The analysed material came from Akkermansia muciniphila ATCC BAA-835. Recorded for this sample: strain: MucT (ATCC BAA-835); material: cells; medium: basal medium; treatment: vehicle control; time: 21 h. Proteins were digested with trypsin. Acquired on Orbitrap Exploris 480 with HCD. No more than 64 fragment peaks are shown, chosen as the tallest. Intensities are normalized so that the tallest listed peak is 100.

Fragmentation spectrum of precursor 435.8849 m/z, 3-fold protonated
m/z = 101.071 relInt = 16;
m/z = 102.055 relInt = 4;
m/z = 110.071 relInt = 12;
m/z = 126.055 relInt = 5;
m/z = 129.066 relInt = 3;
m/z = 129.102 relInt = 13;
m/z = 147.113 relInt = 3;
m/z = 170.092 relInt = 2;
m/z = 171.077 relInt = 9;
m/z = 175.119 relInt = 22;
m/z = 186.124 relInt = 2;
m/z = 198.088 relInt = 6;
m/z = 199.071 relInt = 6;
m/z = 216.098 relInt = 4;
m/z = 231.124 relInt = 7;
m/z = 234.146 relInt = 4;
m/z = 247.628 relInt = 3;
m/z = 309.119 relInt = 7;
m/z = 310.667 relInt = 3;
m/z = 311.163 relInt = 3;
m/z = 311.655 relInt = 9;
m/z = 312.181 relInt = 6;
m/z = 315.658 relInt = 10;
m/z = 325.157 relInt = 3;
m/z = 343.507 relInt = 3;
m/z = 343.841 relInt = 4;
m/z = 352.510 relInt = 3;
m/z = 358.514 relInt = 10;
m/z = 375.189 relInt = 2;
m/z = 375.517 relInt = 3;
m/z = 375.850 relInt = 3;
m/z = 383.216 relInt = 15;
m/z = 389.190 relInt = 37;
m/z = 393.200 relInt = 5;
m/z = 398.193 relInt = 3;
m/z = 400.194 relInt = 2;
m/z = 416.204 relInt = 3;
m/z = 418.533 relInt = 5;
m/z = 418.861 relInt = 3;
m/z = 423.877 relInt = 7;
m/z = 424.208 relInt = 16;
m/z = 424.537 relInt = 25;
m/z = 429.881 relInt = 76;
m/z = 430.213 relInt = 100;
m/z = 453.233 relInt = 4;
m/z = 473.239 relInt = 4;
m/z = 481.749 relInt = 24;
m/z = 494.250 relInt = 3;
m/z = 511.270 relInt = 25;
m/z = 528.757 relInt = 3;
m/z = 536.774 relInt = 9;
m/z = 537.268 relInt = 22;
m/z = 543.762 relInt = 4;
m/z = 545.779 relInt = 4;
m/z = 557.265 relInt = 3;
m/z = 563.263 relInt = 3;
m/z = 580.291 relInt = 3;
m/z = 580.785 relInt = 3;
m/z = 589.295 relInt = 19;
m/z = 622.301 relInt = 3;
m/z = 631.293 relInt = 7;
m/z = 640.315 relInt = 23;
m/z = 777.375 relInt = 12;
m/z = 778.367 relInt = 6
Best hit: QSQGKHEQAHR (99%)
Modifications: none; Chemical formula: C52H84N22O18; Precursor error: -0.4 ppm; Explained intensity: 73%; Cleavages seen: 10 of 10; From protein: Uncharacterized phage-associated protein-like protein (Amuc_2017, B2UP56)
Marked peaks:
m/z = 101.071 relInt = 16 ann = a_1;
m/z = 102.055 relInt = 4 ann = imm. E;
m/z = 110.071 relInt = 12 ann = imm. H;
m/z = 126.055 relInt = 5 ann = unknown;
m/z = 129.066 relInt = 3 ann = unknown;
m/z = 129.102 relInt = 13 ann = unknown;
m/z = 147.113 relInt = 3 ann = unknown;
m/z = 170.092 relInt = 2 ann = unknown;
m/z = 171.077 relInt = 9 ann = unknown;
m/z = 175.119 relInt = 22 ann = y_1;
m/z = 186.124 relInt = 2 ann = int(GK);
m/z = 198.088 relInt = 6 ann = b_2-H2O;
m/z = 199.071 relInt = 6 ann = b_2-NH3;
m/z = 216.098 relInt = 4 ann = b_2;
m/z = 231.124 relInt = 7 ann = unknown;
m/z = 234.146 relInt = 4 ann = unknown;
m/z = 247.628 relInt = 3 ann = y_4-NH3++;
m/z = 309.119 relInt = 7 ann = unknown;
m/z = 310.667 relInt = 3 ann = unknown;
m/z = 311.163 relInt = 3 ann = unknown;
m/z = 311.655 relInt = 9 ann = y_5-H2O++;
m/z = 312.181 relInt = 6 ann = y_2;
m/z = 315.658 relInt = 10 ann = unknown;
m/z = 325.157 relInt = 3 ann = b_6-NH3++;
m/z = 343.507 relInt = 3 ann = unknown;
m/z = 343.841 relInt = 4 ann = unknown;
m/z = 352.510 relInt = 3 ann = unknown;
m/z = 358.514 relInt = 10 ann = unknown;
m/z = 375.189 relInt = 2 ann = unknown;
m/z = 375.517 relInt = 3 ann = unknown;
m/z = 375.850 relInt = 3 ann = unknown;
m/z = 383.216 relInt = 15 ann = y_3;
m/z = 389.190 relInt = 37 ann = y_6++;
m/z = 393.200 relInt = 5 ann = y_10+++;
m/z = 398.193 relInt = 3 ann = b_7++;
m/z = 400.194 relInt = 2 ann = unknown;
m/z = 416.204 relInt = 3 ann = unknown;
m/z = 418.533 relInt = 5 ann = unknown;
m/z = 418.861 relInt = 3 ann = unknown;
m/z = 423.877 relInt = 7 ann = unknown;
m/z = 424.208 relInt = 16 ann = unknown;
m/z = 424.537 relInt = 25 ann = unknown;
m/z = 429.881 relInt = 76 ann = precursor-H2O+++;
m/z = 430.213 relInt = 100 ann = precursor-NH3+++;
m/z = 453.233 relInt = 4 ann = y_7++;
m/z = 473.239 relInt = 4 ann = y_8-NH3++;
m/z = 481.749 relInt = 24 ann = y_8++;
m/z = 494.250 relInt = 3 ann = y_4-NH3;
m/z = 511.270 relInt = 25 ann = y_4;
m/z = 528.757 relInt = 3 ann = unknown;
m/z = 536.774 relInt = 9 ann = y_9-H2O++;
m/z = 537.268 relInt = 22 ann = y_9-NH3++;
m/z = 543.762 relInt = 4 ann = unknown;
m/z = 545.779 relInt = 4 ann = y_9++;
m/z = 557.265 relInt = 3 ann = b_10-H2O++;
m/z = 563.263 relInt = 3 ann = unknown;
m/z = 580.291 relInt = 3 ann = y_10-H2O++;
m/z = 580.785 relInt = 3 ann = y_10-NH3++;
m/z = 589.295 relInt = 19 ann = y_10++;
m/z = 622.301 relInt = 3 ann = y_5-H2O;
m/z = 631.293 relInt = 7 ann = unknown;
m/z = 640.315 relInt = 23 ann = y_5;
m/z = 777.375 relInt = 12 ann = y_6;
m/z = 778.367 relInt = 6 ann = unknown